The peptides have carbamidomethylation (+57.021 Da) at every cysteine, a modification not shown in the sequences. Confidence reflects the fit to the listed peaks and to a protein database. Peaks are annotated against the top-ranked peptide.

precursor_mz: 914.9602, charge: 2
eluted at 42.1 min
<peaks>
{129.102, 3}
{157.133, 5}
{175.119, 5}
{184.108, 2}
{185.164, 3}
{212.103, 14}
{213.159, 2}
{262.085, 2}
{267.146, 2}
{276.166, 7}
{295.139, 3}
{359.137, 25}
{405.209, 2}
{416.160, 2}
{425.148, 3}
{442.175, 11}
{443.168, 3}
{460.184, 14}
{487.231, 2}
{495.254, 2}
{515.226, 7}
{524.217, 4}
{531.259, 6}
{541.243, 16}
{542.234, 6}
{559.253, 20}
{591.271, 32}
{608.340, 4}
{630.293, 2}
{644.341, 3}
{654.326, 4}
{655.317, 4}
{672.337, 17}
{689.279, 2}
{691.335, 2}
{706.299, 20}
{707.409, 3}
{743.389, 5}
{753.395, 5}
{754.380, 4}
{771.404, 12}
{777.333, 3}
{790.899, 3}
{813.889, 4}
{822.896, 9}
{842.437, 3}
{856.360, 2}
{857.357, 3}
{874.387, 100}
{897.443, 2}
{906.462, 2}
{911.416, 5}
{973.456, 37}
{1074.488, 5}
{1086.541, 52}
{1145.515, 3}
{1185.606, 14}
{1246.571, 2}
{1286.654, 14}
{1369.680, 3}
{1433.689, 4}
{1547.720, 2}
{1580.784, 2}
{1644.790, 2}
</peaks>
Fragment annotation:
  175.12 y1
  276.17 y2
  405.21 y3
  591.27 y5
  706.30 y6
  777.33 y7
  874.39 y8
  973.46 y9
  487.23 y9++
  1086.54 y10
  1185.61 y11
  1286.65 y12
  1433.69 y13
  1547.72 y14
  1644.79 y15
  822.90 y15++
  857.36 y8-NH3
  1580.78 y15-CH4SO
  790.90 y15-CH4SO++
  813.89 y15-H2O++
  157.13 a2
  184.11 internal PN-CO
  212.10 internal PN
  262.09 internal NM[Oxidation]
  359.14 internal PNM[Oxidation]
  460.18 internal PNM[Oxidation]T
  559.25 internal PNM[Oxidation]TV
  672.34 internal PNM[Oxidation]TVI
Peptide: AIPNM[Oxidation]TVIVPADGEETR
Est. probability: 99%
Modifications: oxidation on M5
Elemental formula: C77H129N21O28S
Calculated monoisotopic mass: 1827.9037 Da
Bonds covered: 14 of 16
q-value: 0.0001
Neutral mass: 1827.906 Da
Residues whose order the peaks leave open: A1-I2, G13-E14
Likely also present: VIAGENTAYGYSNDLSR, charge 2, m/z 915.43; its peaks: b2 213.16, y6 691.34, y8 911.42, y9 1074.49, y10 1145.52, y11 1246.57

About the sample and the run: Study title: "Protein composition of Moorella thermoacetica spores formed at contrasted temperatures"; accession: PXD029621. Sample species: Moorella thermoacetica ATCC 39073. Sample conditions: strain: ATCC 39073; material: spores; treatment: sporulation at 55 °C; medium: meat liver agar; extract: total spore protein extract. Proteolysis was carried out with trypsin. Spectra were recorded on Exactive Plus using HCD fragmentation.